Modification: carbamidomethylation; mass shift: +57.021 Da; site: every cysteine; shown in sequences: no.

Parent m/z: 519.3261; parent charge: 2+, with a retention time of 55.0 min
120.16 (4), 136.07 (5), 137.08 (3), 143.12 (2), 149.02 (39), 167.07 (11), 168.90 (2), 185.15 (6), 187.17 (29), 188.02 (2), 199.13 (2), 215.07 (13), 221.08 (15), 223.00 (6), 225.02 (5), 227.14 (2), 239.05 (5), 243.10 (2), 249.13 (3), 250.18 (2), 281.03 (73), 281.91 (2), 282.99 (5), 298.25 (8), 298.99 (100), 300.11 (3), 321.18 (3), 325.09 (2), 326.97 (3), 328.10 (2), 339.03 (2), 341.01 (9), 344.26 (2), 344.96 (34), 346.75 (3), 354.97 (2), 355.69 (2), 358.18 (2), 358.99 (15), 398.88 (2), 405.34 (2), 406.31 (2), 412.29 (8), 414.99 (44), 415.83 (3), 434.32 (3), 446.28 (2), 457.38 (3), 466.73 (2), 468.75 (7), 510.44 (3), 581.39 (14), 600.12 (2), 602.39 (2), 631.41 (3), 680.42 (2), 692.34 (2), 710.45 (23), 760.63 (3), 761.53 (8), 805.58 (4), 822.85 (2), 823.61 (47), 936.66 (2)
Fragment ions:
  185.15 y1 +R(+10)
  321.18 y2 +K(+8)
  434.32 y3 +L
  581.39 y4 +F
  710.45 y5 +E
  823.61 y6 +L
  412.29 y6 2+
  215.07 b2 +TL
  457.38 b4 +LE
  167.07 y1-H2O
  805.58 y6-H2O
  187.17 a2
  510.44 prec-H2O 2+
  120.16 imm F
Best candidate: TLLEFLK(+8)R(+10) - 0.99
Error: -2.3 ppm
Backbone bonds with an ion: 6 of 7
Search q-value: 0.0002
Protein: Translation initiation factor eIF2B subunit alpha (EIF2B1, Q14232)
Position in protein: 29-36
Protein's organism: Homo sapiens
Measured neutral mass: 1036.638 Da

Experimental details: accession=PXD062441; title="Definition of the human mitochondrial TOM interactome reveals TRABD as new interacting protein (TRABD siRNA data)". The sample is from Homo sapiens. Sample conditions: strain: HEK293 Flp-In T-REx; material: whole cell lysate; medium: SILAC DMEM high glucose with 10% dialyzed FBS; time: 72 h after siRNA transfection; silac mix: TRABD siRNA versus non-targeting siRNA. Proteins were proteolysed with trypsin. The mass spectrometer used was Orbitrap Ascend, with HCD as the fragmentation method. Low-resolution MS/MS; allow 0.5 m/z on fragment masses.